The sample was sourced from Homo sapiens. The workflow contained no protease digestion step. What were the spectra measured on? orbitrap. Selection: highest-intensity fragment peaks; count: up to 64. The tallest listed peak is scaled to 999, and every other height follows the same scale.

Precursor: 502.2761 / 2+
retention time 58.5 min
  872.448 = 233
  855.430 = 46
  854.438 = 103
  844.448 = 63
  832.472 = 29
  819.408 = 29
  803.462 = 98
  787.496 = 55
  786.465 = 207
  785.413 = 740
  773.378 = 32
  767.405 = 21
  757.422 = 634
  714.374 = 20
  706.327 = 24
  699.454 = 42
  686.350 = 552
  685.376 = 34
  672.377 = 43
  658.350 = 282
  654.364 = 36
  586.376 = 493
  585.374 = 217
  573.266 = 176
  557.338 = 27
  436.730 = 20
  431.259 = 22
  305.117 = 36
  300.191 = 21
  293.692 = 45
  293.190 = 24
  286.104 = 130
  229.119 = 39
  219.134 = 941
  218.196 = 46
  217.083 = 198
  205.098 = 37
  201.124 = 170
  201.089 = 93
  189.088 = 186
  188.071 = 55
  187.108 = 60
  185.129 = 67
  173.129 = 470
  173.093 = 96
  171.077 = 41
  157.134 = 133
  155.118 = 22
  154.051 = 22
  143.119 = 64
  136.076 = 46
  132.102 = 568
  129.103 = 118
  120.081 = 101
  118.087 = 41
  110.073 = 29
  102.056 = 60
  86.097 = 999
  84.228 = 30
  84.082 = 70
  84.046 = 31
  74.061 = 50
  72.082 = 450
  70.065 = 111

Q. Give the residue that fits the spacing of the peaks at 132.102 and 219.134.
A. A gap of 87.032 fits serine (S), residue mass 87.032.

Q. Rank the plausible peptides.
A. AETRDLVSI
Estimated confidence: secure
Other possibilities: none

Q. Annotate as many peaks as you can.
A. Imm-L/I (86.097), y2 (219.134), b7 (785.413), a7 (757.422), y1 (132.102), b6 (686.350), Imm-V (72.082), a6 (658.350), b8 (872.448), b5 (573.266), y2-18 (201.124), b8-18 (854.438), y7 (803.462), a2 (173.093), b2 (201.089), Imm-E (102.056), int VS (187.108), Imm-T (74.061), b8-17 (855.430), int DL (229.119), Imm-E-18 (84.046), y3-18 (300.191), b7-18 (767.405), b8^2 (436.730)

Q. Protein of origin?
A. Echinoderm microtubule-associated protein-like 4 (EML4, Q9HC35), residues 662 to 670.